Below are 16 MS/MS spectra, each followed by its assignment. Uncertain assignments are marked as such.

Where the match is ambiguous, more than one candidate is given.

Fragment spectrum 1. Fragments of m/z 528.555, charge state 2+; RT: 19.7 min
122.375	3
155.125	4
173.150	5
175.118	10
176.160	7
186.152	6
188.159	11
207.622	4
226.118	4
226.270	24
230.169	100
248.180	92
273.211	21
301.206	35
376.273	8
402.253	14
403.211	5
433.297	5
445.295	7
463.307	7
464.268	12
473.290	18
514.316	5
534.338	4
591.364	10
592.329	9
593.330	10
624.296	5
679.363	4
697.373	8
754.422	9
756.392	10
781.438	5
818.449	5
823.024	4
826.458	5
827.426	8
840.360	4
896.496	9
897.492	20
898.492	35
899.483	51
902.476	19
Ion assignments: none
Leading candidate: none found

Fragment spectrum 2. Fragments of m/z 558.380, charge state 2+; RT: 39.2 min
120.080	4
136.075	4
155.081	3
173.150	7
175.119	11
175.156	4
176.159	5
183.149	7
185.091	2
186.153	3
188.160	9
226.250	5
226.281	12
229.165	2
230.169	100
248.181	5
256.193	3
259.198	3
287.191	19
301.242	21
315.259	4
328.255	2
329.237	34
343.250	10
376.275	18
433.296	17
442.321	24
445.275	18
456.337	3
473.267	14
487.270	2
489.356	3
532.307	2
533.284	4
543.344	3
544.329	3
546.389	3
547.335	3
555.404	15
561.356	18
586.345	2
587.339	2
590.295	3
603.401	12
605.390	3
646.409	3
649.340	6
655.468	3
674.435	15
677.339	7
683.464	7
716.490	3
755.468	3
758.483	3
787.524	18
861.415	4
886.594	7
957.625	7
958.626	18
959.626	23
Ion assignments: none
Leading candidate: no peptide assigned

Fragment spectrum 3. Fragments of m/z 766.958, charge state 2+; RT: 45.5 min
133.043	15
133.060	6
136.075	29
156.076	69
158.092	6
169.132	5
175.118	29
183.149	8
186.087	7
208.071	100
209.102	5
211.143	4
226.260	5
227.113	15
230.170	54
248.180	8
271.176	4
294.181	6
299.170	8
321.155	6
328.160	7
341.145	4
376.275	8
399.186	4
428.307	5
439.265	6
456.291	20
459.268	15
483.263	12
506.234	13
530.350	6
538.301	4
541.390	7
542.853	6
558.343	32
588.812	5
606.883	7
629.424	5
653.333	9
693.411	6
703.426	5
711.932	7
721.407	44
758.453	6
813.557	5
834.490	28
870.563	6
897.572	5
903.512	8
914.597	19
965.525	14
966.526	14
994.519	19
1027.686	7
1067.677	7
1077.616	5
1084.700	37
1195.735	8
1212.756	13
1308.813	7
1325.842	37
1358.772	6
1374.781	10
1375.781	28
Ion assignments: none
Leading candidate: not identified

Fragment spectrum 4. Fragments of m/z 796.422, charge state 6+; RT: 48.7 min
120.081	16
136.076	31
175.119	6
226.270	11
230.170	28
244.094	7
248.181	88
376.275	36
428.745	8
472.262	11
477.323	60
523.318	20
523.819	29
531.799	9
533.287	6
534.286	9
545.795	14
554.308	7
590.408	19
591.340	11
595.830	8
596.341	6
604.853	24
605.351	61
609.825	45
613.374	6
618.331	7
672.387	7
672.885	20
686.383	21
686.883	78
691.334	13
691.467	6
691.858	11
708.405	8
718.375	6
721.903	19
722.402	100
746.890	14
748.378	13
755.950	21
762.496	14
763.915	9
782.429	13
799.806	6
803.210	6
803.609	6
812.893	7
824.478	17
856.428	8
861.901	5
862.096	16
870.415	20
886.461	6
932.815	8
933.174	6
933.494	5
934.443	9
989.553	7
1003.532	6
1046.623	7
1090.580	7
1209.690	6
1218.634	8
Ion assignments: none
Leading candidate: unidentified

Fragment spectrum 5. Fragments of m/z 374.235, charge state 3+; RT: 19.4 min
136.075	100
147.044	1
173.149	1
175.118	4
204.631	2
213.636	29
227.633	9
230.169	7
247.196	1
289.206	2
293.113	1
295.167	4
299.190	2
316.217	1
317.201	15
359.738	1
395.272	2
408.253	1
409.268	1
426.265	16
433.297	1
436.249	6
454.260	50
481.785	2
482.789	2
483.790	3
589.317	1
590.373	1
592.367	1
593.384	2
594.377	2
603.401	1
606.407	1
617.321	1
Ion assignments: none
Leading candidate: unassigned

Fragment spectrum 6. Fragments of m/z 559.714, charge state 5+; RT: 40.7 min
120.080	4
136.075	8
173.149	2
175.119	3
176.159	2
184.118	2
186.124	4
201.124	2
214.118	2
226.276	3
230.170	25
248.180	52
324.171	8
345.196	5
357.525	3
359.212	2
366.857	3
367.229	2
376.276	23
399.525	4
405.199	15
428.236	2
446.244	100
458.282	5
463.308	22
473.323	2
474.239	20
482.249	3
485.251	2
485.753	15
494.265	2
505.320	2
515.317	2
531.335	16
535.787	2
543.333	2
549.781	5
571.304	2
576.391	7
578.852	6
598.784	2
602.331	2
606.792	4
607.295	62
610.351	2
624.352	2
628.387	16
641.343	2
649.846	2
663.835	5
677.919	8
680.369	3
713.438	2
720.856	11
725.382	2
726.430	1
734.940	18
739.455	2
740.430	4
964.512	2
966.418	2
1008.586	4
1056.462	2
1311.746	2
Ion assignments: none
Leading candidate: unassigned

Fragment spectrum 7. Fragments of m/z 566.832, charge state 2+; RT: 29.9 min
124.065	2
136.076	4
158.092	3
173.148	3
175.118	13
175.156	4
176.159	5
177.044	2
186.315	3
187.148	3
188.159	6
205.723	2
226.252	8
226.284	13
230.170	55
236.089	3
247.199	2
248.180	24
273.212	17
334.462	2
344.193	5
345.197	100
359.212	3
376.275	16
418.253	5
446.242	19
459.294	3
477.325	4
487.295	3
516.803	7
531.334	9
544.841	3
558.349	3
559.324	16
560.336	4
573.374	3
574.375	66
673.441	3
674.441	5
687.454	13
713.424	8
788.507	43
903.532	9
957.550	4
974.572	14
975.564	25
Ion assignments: none
Leading candidate: no confident match

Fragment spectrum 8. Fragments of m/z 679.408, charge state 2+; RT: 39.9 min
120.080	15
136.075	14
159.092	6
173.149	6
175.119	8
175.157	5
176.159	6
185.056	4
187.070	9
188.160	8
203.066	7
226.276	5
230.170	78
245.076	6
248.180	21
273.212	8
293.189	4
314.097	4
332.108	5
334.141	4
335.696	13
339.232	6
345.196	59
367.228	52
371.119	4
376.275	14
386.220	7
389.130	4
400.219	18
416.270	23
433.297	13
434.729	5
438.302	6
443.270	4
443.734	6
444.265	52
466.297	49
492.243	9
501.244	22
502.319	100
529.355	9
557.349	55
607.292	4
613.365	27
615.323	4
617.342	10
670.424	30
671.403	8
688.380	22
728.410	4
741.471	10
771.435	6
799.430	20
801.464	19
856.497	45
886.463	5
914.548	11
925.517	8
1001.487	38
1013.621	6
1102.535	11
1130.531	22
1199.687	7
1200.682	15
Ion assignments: none
Leading candidate: unidentified

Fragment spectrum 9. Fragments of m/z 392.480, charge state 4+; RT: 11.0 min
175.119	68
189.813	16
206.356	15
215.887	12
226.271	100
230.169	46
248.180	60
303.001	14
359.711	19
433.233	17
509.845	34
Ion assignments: none
Leading candidate: no peptide assigned

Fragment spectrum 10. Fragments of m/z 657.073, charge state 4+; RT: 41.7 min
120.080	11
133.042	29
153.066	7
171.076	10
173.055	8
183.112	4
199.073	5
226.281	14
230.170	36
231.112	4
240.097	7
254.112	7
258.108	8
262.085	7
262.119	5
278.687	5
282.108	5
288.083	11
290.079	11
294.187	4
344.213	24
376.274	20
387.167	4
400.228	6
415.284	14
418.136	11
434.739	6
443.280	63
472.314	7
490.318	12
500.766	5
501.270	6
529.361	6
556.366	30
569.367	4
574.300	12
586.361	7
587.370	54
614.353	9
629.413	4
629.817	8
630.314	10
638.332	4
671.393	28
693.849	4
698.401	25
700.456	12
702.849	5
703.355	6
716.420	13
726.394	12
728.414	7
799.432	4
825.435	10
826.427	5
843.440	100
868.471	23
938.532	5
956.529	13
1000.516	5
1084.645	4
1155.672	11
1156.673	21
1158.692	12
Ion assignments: none
Leading candidate: no peptide assigned

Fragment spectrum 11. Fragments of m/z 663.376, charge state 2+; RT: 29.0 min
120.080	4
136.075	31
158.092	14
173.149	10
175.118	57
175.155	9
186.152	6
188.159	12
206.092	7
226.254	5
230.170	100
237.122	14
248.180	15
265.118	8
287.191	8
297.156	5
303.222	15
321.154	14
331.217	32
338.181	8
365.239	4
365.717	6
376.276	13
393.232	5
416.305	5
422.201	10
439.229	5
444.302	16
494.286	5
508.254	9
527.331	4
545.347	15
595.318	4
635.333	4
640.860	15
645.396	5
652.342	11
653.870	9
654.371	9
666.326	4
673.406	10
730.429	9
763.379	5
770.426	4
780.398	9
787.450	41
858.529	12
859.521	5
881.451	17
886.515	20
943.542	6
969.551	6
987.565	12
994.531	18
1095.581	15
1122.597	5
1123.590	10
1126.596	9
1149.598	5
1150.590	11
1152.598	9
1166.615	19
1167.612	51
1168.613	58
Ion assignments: none
Leading candidate: no confident match

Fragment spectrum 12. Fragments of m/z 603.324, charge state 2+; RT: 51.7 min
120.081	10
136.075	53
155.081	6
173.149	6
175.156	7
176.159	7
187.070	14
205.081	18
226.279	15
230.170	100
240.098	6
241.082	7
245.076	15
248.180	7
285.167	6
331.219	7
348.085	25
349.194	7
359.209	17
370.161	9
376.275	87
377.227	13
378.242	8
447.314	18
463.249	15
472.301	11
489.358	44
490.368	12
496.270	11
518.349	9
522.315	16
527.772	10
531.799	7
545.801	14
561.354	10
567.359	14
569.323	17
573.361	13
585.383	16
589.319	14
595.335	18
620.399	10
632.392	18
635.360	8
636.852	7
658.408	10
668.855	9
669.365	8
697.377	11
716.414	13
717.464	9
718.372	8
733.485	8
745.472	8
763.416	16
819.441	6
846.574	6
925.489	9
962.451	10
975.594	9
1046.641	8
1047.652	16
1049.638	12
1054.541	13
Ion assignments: none
Leading candidate: no confident match

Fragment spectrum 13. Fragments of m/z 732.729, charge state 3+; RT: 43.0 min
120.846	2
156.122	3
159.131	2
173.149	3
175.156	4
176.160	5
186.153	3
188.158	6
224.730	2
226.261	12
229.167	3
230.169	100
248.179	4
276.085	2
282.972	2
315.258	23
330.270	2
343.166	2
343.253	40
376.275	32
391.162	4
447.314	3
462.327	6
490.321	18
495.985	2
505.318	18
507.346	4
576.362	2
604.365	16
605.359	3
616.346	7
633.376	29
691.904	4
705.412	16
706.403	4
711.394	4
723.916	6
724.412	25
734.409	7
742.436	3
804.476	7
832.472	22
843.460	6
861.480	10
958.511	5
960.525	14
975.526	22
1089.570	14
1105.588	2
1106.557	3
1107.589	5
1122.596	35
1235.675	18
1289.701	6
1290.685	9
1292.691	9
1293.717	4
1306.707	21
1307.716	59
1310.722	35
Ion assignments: none
Leading candidate: unidentified

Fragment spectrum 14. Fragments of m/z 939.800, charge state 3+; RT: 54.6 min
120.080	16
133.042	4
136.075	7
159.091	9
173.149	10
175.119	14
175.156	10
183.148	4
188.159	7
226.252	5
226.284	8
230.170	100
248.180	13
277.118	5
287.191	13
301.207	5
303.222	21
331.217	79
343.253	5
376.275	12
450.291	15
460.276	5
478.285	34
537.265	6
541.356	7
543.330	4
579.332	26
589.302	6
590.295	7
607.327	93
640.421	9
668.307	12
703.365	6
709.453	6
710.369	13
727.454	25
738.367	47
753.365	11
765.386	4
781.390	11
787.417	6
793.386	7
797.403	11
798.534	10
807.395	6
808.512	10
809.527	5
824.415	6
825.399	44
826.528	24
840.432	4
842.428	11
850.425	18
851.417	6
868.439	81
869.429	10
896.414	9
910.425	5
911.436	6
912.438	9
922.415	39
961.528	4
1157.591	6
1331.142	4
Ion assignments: y1 +R at 175.12 | y13++ at 840.43 | b1 +(tmt)-A at 301.21 | b3 +LE at 543.33 | b4 +C(cam) at 703.37 | b5 +F at 850.43 | F immonium at 120.08 | C(cam) immonium at 133.04 | cleaved tag at 230.17
Leading candidate: (tmt)-ALEC(cam)FC(cam)QAASEVGK(tmt)EEFLDR
Posterior probability: 45%
Alternative assignments: other - 55%

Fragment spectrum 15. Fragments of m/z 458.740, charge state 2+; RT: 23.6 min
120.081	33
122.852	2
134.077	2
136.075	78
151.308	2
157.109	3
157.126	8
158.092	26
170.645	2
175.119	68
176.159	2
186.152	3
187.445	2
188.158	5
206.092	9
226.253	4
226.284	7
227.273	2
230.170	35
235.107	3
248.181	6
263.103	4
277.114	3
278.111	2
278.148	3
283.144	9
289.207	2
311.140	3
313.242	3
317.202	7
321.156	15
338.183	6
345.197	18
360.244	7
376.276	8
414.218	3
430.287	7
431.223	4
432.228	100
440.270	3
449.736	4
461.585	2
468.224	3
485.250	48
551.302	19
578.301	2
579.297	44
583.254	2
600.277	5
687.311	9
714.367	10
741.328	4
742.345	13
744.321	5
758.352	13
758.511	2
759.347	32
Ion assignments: none
Leading candidate: unidentified

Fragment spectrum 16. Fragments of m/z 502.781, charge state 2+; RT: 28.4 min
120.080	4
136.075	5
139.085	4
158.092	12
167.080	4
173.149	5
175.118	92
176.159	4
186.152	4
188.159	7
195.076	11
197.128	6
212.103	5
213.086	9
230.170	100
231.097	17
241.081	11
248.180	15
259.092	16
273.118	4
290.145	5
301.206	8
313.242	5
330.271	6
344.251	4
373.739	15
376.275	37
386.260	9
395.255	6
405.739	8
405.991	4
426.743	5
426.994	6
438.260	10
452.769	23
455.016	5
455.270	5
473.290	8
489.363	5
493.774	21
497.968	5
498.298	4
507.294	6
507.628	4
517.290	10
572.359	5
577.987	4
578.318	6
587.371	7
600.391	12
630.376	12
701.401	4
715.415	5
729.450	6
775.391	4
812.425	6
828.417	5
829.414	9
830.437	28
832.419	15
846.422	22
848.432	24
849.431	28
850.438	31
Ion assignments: none
Leading candidate: no reliable match

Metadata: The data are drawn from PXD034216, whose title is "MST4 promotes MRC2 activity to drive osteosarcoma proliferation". Sampled organism(s): Homo sapiens. Conditions of this sample: strain: SaOS-2; material: osteosarcoma cells; tmt mix: MST4 overexpression and empty vector control, three replicates each. The proteins were cleaved with trypsin. Mass spectrometer: Orbitrap Fusion. Fragmentation method: HCD.